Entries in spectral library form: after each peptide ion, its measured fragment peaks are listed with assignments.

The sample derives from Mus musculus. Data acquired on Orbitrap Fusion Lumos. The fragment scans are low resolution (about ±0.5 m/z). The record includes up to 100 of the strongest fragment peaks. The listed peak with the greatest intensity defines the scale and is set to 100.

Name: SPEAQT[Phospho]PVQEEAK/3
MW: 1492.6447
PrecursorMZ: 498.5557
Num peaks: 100
129.2 53 y1-H2O
130.1 38
136.0 22
147.1 38 y1
157.1 32 a2
158.1 13
167.1 13 b2-H2O
169.1 27
173.1 11
175.0 28
183.1 14
185.1 33 b2
195.0 17
200.1 12 y2-H2O
201.1 19 y2-NH3
213.2 18
218.1 26 y2
226.1 13
227.1 16
240.0 14
241.0 18
244.1 23
254.1 24
255.2 15
258.1 15
272.2 20
276.2 12
281.2 16
289.8 41
292.3 11
296.2 11 b3-H2O
298.2 18
299.1 16
304.0 15
314.2 22
315.3 15
324.3 28
325.2 14
328.2 12
329.1 14 y3-H2O
330.5 15
333.3 43
339.3 26
341.3 18
347.2 22 y3
351.4 15
352.4 12
357.1 17
365.4 12
367.2 12
369.1 17
370.0 17
370.9 13
374.2 12
383.2 25
385.1 20 b4
387.1 18
400.4 27
401.4 22
402.3 16
415.2 12
419.1 16
421.0 11
422.5 18
426.1 23
427.3 14
431.8 13
434.2 15
440.0 51
441.0 35
442.2 18
445.2 15
448.6 32
449.3 100
450.3 23
454.3 13
458.0 37
459.1 24
466.3 30
471.3 13
476.3 28 y4
480.2 18
481.1 25
482.0 12
490.0 17
509.2 15
510.2 15
513.3 16 b5
520.3 15
579.2 14
586.3 24
587.2 36
588.1 16
596.4 38
597.4 15
604.4 38 y5
605.4 19 y5 isotope
695.5 12
703.3 23 y6
800.4 13 y7
ID confidence: almost certain

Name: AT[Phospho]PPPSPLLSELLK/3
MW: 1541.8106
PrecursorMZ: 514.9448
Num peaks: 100
129.1 28 y1-H2O
130.0 40
136.0 18
147.1 50 y1
155.0 36
159.1 18
167.1 21
171.0 22
175.1 25
181.0 32
183.1 53
184.1 18
195.0 33
197.1 18
199.0 16
201.0 20
210.1 32
211.2 49
217.1 23
223.2 18
224.2 18
226.1 22
227.1 22
228.2 21
243.2 18
244.3 23
252.0 37
253.0 30
254.1 18
257.4 17
260.2 41 y2
267.3 23
269.1 20
272.4 20
278.1 16
280.2 18
282.0 22
288.3 17
292.6 26
293.4 18
301.0 21
310.2 36
312.3 30
316.1 17
327.2 18
328.4 16
330.1 94
340.3 18
341.1 17
343.1 17
349.2 62 b4-H3PO4
352.2 22
361.2 31
362.4 19
366.3 18
373.1 26
379.3 51
380.2 22
382.3 16
385.3 17
387.9 18
394.8 17
396.0 16
398.4 23
400.3 16
415.2 27
416.3 25
418.3 20
425.2 30
426.3 16
428.1 17
430.8 16
436.1 31
437.6 31
438.7 21
443.3 33
444.2 20
446.2 20 b5-H3PO4
447.1 32 b4
456.5 19
457.3 19
458.3 23
462.3 22
483.9 16
487.3 18
496.3 24
497.2 37
502.4 19 y4
505.3 16
528.2 22
533.4 79
534.3 31
585.3 22
589.4 96 y5
590.3 41 y5 isotope
702.5 100 y6
703.5 43 y6 isotope
815.5 40 y7
816.5 27 y7 isotope
912.5 49 y8
ID confidence: highly likely
Also possible: ATPPPS[Phospho]PLLSELLK (less likely)